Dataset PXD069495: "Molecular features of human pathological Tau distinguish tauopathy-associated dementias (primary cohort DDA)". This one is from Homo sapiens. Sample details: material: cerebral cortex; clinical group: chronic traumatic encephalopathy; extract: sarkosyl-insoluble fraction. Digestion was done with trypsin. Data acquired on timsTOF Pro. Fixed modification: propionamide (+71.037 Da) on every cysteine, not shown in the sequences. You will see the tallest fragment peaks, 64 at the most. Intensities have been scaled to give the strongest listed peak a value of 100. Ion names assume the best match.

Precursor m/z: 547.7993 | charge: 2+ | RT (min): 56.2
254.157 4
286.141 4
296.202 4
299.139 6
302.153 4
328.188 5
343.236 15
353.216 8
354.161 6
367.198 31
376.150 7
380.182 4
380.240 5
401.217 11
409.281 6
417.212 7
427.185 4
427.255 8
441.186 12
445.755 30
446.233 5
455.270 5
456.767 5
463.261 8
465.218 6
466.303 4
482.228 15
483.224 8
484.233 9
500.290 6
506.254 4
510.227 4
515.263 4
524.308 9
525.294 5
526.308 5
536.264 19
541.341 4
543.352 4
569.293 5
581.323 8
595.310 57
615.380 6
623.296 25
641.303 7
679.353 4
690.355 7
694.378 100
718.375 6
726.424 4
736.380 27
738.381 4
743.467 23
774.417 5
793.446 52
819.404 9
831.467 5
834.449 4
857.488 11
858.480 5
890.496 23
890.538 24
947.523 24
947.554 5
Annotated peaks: 367.20 = y3 +YGK | 482.23 = y4 +D | 595.31 = y5 +I | 694.38 = y6 +V | 793.45 = y7 +V | 890.50 = y8 +P | 445.76 = y8^2+ | 947.52 = y9 +G | 302.15 = b3 +FGP | 401.22 = b4 +V | 500.29 = b5 +V | 328.19 = int VID | 353.22 = int GPVV | 409.28 = int PVVI | 427.26 = int VVID | 524.31 = int PVVID
ID: FGPVVIDYGK - 0.99
PTMs: none
Formula: C53H79N11O14
Calculated monoisotopic mass: 1093.5808 Da
Error: +3.0 ppm
Explained intensity: 51%
Bonds covered: 7 of 9
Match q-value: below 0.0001
Source protein: Cytoplasmic dynein 1 heavy chain 1 (DYNC1H1, Q14204)
Protein's organism: Homo sapiens
Specificity: one end was not made by the enzyme